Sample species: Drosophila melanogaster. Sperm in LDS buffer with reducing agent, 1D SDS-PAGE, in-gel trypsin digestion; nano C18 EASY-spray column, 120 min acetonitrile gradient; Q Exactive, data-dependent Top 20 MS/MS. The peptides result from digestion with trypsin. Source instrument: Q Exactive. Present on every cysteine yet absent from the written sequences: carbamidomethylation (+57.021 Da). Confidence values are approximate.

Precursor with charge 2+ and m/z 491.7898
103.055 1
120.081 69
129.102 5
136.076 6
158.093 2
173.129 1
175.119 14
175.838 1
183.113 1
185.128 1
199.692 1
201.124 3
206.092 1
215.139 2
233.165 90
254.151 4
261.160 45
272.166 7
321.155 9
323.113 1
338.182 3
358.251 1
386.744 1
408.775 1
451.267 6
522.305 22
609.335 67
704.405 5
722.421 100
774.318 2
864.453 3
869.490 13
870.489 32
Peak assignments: 120.08 (immonium F), 136.08 (immonium Y), 158.09 (y1-NH3+), 173.13 (internal-LS-CO), 175.12 (y1+), 183.11 (internal-LS-H2O), 185.13 (internal-AL), 201.12 (internal-LS), 233.17 (a2+), 261.16 (b2+), 321.16 (y2-NH3+), 338.18 (y2+), 451.27 (y3+), 522.31 (y4+), 609.34 (y5+), 704.41 (y6-H2O+), 722.42 (y6+), 869.49 (y7+)
Possible identities:
* LFLSALYR, confident, 99%
Precursor error: +0.3 ppm
Bonds covered: 7 of 7
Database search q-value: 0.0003
Protein: Dynein-1, subspecies f (Dhc98D, Q9VAV5)
Location: 1702-1709
Protein's organism: Drosophila melanogaster
Neutral mass: 981.565 Da
Stretches of unproven order: none